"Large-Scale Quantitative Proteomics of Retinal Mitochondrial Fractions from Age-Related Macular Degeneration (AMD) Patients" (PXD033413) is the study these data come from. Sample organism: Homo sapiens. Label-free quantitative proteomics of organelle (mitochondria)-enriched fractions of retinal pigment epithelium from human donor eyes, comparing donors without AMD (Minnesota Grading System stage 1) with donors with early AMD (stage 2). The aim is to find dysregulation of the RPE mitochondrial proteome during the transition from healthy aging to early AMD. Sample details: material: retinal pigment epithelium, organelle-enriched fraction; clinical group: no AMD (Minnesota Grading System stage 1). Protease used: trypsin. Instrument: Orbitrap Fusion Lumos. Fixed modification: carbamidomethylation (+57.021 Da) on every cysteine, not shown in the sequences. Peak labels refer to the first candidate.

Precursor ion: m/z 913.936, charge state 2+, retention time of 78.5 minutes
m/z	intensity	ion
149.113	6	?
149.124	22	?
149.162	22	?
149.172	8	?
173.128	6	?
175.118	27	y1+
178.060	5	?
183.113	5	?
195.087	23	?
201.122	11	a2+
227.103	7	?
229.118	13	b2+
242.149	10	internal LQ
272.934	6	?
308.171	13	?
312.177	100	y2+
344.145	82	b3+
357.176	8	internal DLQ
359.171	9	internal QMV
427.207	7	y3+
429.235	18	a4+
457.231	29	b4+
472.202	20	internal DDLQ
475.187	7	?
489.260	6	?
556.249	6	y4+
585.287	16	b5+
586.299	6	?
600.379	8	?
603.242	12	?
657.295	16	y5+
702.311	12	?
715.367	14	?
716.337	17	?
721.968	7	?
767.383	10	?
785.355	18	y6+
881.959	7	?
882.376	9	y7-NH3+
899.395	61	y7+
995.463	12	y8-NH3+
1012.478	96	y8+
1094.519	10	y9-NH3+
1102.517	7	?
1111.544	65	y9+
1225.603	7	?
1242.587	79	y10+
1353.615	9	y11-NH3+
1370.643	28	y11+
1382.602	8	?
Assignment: IDDLQMVLNQTEDHR [near certain, 99%]
Chemical formula: C75H123N23O28S
Monoisotopic mass: 1825.8629 Da
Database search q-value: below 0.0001
Protein match: V-type proton ATPase 116 kDa subunit a 1 (ATP6V0A1, Q93050)
Position in protein: 265-279